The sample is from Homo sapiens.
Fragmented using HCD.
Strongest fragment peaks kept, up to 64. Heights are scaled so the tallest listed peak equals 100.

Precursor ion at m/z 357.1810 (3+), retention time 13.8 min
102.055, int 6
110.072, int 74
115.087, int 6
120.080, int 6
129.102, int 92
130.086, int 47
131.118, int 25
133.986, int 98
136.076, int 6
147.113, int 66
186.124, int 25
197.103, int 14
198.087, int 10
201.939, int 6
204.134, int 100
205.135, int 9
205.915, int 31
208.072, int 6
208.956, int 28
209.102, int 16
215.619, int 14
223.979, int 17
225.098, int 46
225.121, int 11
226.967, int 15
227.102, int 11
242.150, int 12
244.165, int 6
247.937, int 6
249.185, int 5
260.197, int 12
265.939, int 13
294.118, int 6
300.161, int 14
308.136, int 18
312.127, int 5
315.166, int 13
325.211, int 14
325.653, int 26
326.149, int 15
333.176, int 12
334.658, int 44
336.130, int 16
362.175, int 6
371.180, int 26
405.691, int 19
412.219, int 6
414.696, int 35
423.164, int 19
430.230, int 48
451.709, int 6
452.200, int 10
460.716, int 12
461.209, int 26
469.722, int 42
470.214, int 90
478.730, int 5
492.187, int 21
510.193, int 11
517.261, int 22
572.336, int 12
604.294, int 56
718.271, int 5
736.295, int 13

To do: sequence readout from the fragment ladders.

The precursor at m/z 357.1810 with charge 3+ has a neutral mass of 1068.521 Da.

For the y series, read from the C-terminus and start from water plus a proton (19.018):
y1 147.113: +128.095 = K
y2 204.134: +57.021 = G
y3 333.176: +129.042 = E
y4 430.230: +97.054 = P
y5 517.261: +87.031 = S
y6 604.294: +87.033 = S
Taking the last y ion from MH+ leaves 465.23 = a stretch of undetermined residues

These steps get as far as (465.23 Da)SSPEGK, leaving the gaps open.

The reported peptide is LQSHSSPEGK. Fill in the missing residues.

- LQSH: calculated 465.234, observed 465.23
Calculated mass 1068.520 Da; observed 1068.521 Da.

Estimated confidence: 0.99
Assigned peaks: 102.06: immonium E | 110.07: immonium H | 129.10: y1-H2O | 130.09: y1-NH3 | 147.11: y1 | 186.12: y2-H2O | 197.10: int(SH-CO) | 204.13: y2 | 215.62: y4 2+ | 225.10: int(SH) | 225.12: b2-NH3 | 227.10: int(PE) | 242.15: b2 | 294.12: int(SHS-H2O) | 312.13: int(SHS) | 315.17: y3-H2O | 333.18: y3 | 362.18: y7-H2O 2+ | 371.18: y7 2+ | 405.69: y8-H2O 2+ | 412.22: y4-H2O | 414.70: y8 2+ | 430.23: y4 | 469.72: y9-H2O 2+ | 470.21: y9-NH3 2+ | 478.73: y9 2+ | 517.26: y5 | 604.29: y6